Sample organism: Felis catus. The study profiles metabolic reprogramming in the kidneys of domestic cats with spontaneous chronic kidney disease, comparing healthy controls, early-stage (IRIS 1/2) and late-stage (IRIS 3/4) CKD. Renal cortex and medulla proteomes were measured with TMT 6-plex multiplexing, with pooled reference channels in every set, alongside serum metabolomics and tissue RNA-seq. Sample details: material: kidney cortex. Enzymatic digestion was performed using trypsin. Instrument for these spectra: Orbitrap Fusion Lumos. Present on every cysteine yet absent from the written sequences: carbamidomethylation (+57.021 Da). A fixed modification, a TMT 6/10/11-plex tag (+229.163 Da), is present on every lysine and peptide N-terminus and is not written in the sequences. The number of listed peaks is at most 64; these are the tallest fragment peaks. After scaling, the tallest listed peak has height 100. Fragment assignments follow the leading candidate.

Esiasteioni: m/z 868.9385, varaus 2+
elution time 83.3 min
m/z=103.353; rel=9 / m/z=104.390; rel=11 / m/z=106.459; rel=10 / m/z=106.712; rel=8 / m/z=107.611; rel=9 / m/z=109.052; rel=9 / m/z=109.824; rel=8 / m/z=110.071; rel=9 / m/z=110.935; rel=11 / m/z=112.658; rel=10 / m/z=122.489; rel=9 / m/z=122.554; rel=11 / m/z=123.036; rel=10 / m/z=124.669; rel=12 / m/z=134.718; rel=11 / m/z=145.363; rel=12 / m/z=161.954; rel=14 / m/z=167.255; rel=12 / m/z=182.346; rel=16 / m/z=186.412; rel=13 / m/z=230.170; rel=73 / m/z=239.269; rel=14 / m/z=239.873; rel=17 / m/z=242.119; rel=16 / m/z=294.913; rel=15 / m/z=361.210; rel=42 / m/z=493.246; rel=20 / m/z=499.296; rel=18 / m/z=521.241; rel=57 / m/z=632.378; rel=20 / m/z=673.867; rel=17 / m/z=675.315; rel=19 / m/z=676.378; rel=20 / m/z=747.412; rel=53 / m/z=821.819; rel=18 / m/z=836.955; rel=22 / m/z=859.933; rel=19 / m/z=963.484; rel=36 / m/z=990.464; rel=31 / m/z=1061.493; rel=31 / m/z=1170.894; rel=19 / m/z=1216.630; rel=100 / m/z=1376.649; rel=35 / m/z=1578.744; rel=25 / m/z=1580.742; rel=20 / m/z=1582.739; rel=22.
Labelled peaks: y6 at 676.378 | y7 +A at 747.412 | y9 +SE at 963.484 | y12 +PGV at 1216.630 | y13 +C at 1376.649 | b1 +M at 361.210 | b2 +C at 521.241 | b4 +PG at 675.315 | b7 +VSE at 990.464 | b8 +A at 1061.493 | a2 at 493.246 | precursor-H2O 2+ at 859.933 | tag ion at 230.170
Peptide candidates:
1) MCPGVSEAPALYGR	90%
Modified residues: only the fixed ones | Chemical formula: C72[13C]4H122N19[15N]O22S2 | Explained intensity: 54% | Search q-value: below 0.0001 | Order not fixed by the main ion series: P3-G4, S6-E7, P9-R14